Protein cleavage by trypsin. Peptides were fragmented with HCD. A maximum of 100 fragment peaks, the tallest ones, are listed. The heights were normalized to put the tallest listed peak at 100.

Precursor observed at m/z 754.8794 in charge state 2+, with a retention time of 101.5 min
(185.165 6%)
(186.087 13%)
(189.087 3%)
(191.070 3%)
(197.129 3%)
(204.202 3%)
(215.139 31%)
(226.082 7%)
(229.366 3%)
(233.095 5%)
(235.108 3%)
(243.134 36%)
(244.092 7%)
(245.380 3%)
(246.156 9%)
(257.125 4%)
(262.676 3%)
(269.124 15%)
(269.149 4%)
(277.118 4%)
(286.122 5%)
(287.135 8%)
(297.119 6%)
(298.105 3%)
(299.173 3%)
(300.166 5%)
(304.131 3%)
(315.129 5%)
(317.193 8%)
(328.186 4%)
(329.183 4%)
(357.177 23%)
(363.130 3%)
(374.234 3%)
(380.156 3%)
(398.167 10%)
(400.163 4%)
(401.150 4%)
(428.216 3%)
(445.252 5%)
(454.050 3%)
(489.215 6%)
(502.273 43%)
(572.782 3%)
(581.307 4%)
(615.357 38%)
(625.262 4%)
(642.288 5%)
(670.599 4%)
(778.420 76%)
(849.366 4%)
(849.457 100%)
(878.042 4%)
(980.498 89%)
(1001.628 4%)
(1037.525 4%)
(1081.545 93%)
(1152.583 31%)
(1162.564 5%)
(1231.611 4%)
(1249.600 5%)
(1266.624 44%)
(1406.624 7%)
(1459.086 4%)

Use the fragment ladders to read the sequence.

The neutral mass of the precursor (m/z 754.8794, 2+) is 1507.744 Da.

With water plus a proton (19.018) as the starting point, the y ladder from the C-terminus reads:
y2 246.156: +227.138 = a mass that would fit A + R, or L/I + N, or Q + V
y3 317.193: +71.037 = A
y4 445.252: +128.059 = Q
y5 502.273: +57.021 = G
y6 615.357: +113.084 = L/I
y7 778.420: +163.063 = Y
y8 849.457: +71.037 = A
y9 980.498: +131.041 = M
y10 1081.545: +101.047 = T
y11 1152.583: +71.038 = A
y12 1266.624: +114.041 = N
What remains between the final y ion and the whole peptide (MH+)? 242.13 = a mass that would fit E + L/I, or K + N

From the N-terminus, the b series, with one proton (1.007) as its origin:
b2 243.134: +242.127 = a mass that would fit E + L/I, or K + N
b3 357.177: +114.043 = N
b4 428.216: +71.039 = A

Sequence with mass gaps: {242.127}NATMAYLGQA{227.138}. L stands for leucine or isoleucine, which have the same mass.

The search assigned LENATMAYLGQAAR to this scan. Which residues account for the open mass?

LE accounts for the 242.127 gap (calc. 242.127).
AR accounts for the 227.138 gap (calc. 227.138).
Whole peptide: calculated 1507.745 Da, measured 1507.744.

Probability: 0.99
Annotated peaks: {"186.087": "int. NA", "215.139": "a2", "226.082": "int. EN-H2O", "233.095": "int. TM", "235.108": "int. AY", "243.134": "b2", "244.092": "int. EN", "246.156": "y2", "257.125": "int. GQA", "269.124": "int. NAT-H2O", "286.122": "int. ATM-H2O", "287.135": "int. NAT", "297.119": "int. ENA-H2O", "299.173": "int. LGQ", "300.166": "y3-NH3", "304.131": "int. ATM", "315.129": "int. ENA", "317.193": "y3", "329.183": "a3", "357.177": "b3", "428.216": "b4", "445.252": "y4", "502.273": "y5", "615.357": "y6", "642.288": "b6-H2O", "778.420": "y7", "849.457": "y8", "980.498": "y9", "1081.545": "y10", "1152.583": "y11", "1249.600": "y12-NH3", "1266.624": "y12"}